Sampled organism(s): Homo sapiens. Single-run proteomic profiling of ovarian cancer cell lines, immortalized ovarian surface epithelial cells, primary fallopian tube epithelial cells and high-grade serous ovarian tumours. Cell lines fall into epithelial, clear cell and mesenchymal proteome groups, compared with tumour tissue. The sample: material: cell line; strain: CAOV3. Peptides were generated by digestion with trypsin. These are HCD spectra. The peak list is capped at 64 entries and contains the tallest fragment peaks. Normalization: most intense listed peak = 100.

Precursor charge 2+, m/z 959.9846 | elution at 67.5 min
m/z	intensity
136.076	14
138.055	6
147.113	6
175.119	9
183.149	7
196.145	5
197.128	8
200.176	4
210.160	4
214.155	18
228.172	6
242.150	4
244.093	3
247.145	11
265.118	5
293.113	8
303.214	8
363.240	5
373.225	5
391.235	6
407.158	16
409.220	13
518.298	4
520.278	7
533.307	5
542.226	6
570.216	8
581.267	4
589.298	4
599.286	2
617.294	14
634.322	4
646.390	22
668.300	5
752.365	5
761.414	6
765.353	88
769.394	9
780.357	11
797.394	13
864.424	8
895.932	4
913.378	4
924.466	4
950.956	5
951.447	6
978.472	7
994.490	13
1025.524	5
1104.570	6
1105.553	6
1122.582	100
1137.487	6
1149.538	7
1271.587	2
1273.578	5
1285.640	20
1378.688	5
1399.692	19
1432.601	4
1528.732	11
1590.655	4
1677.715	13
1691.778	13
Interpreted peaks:
147.113: y1 +K
303.214: y2 +R
533.307: y4 +TE
646.390: y5 +L
761.414: y6 +D
1025.524: y8 +TY
1122.582: y9 +P
1285.640: y10 +Y
1399.692: y11 +N
1528.732: y12 +E
1691.778: y13 +Y
895.932: y14^2+ +V
228.172: b2 +KV
391.235: b3 +Y
520.278: b4 +E
634.322: b5 +N
797.394: b6 +Y
1273.578: b10
1104.570: y9-18
1105.553: y9-17
210.160: b2-18
373.225: b3-18
617.294: b5-17
780.357: b6-17
978.472: b8-17
200.176: a2
363.240: a3
769.394: a6
244.093: internal-EN
265.118: internal-TY
293.113: internal-YE
407.158: internal-YEN
136.076: imm(Y)
ID: KVYENYPTYDLTERK (prob. 0.99)
Monoisotopic mass: 1917.9472 Da
Precursor mass error: +3.9 ppm
Intensity explained: 57%
Protein's organism: Homo sapiens
Measured neutral mass: 1917.955 Da
Order not shown by the fragments: T8-Y9, T12-E13